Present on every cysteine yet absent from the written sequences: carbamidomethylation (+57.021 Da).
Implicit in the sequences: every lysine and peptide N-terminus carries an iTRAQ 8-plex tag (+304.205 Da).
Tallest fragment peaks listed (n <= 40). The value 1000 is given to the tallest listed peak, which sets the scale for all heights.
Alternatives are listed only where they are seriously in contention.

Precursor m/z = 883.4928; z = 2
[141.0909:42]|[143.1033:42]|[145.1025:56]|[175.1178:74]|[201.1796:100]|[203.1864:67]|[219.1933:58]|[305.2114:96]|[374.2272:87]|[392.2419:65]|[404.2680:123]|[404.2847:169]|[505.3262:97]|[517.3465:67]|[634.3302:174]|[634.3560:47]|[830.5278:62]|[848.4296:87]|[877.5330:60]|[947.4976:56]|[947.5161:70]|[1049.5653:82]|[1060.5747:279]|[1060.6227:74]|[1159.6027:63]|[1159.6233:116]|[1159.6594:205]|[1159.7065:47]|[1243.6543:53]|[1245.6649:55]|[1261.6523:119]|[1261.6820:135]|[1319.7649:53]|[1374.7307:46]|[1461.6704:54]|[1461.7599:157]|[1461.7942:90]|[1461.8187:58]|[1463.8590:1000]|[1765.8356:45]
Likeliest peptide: SLPDNIFGGTALTR, probability 0.90
Modifications: only the fixed ones
Molecular formula: C71[13C]7H128N21[15N]O24
Theoretical neutral mass: 1764.9677 Da
Error: +1.9 ppm
Bond coverage: 4 of 13
Source protein: SLIT and NTRK like family member 2 (SLITRK2, A0ABI7WH38)
Protein positions: 485-498
Precursor neutral mass: 1764.971 Da
What each peak is: y1 = 175.12, y10 = 1049.57, y12 = 1261.65, y13 = 1374.73, b1 = 392.24, b2 = 505.33, tag ion = 305.21

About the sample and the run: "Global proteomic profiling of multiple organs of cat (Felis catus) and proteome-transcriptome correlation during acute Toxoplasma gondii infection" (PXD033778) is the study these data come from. Derived from Felis catus. Cleavage enzyme: trypsin. The data come from TripleTOF 5600.